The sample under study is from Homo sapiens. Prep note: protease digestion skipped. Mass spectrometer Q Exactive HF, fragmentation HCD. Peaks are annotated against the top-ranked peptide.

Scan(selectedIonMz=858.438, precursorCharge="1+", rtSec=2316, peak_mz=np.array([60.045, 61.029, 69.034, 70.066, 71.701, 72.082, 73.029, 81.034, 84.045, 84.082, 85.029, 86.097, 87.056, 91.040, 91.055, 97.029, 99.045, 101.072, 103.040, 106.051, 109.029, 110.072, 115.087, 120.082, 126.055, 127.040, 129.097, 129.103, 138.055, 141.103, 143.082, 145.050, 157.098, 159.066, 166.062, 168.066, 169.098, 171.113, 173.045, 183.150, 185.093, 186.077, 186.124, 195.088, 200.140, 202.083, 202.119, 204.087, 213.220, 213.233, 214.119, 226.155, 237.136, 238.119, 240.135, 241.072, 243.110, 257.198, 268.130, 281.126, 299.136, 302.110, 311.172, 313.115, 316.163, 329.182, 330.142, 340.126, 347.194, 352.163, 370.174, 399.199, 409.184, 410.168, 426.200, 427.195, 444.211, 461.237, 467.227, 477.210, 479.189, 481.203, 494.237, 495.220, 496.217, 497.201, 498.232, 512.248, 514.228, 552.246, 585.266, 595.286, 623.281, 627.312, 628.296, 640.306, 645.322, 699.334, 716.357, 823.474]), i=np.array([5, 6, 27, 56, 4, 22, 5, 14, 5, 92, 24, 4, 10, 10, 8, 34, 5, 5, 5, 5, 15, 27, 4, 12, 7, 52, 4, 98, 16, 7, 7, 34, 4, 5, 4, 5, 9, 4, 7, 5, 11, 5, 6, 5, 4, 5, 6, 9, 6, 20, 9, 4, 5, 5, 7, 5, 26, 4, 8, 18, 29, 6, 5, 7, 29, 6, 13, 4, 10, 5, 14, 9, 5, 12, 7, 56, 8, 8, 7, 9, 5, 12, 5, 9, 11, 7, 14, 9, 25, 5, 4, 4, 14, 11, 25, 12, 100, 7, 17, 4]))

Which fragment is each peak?
y_3 +QSL (347.194), y_4 +N (461.237), y_6 +PS (645.322), y_7 +A (716.357), b_2 +AA (143.082), b_3 +A (214.119), b_4 +P (311.172), b_6 +SN (512.248), b_7 +Q (640.306), y_3-H2O (329.182), y_4-NH3 (444.211), y_6-H2O (627.312), y_6-NH3 (628.296), y_7-NH3 (699.334), b_6-H2O (494.237), b_6-NH3 (495.220), b_7-NH3 (623.281), a_2 (115.087), a_3 (186.124), int(AAP) (240.135), int(PSN-H2O) (281.126), int(PSN) (299.136), int(SNQ) (330.142), int(APSN) (370.174), int(PSNQ) (427.195), int(PSNQS) (514.228), imm S (60.045), imm P (70.066), imm Q-NH3 (84.045), imm L/I (86.097), imm N (87.056), imm Q (101.072)

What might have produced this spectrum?
AAAPSNQSL
How sure: firm, 99%